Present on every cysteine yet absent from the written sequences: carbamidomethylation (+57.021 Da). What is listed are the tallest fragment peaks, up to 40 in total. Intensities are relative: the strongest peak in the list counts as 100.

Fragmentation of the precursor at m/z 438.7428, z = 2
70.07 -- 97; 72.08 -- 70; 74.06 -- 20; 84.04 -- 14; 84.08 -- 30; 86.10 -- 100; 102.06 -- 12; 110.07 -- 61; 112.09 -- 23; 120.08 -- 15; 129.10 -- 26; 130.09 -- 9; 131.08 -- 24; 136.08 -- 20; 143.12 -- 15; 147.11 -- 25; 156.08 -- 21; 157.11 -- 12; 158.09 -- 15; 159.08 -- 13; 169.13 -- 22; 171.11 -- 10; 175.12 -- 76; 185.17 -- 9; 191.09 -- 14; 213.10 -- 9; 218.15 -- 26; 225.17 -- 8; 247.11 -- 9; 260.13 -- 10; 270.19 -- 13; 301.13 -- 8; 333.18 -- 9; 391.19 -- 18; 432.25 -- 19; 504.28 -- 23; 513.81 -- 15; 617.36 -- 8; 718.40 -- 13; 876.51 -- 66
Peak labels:
| m/z | ion |
|---|---|
| 175.12 | y1 +R |
| 391.19 | y3 +TD |
| 504.28 | y4 +I |
| 617.36 | y5 +L |
| 718.40 | y6 +T |
| 159.08 | b2 +SA |
| 260.13 | b3 +T |
| 157.11 | y1-H2O |
| 158.09 | y1-NH3 |
| 131.08 | a2 |
| 74.06 | immonium T |
| 86.10 | immonium L/I |
| 112.09 | immonium R-NH3 |
Shortlist:
1) SATLITDR - 99%
Modified residues: none
Formula: C36H65N11O14
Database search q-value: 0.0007
Taxon: Streptomyces rimosus
Residues whose order the peaks leave open: S1-A2, T6-D7

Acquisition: The sample was obtained from Streptomyces rimosus subsp. rimosus. Experimental condition: material: cells. Enzymatic digestion was performed using trypsin. Data acquired on Q Exactive HF. The peak lists were processed by MaxQuant, which moves fragments of known charge to their 1+ m/z.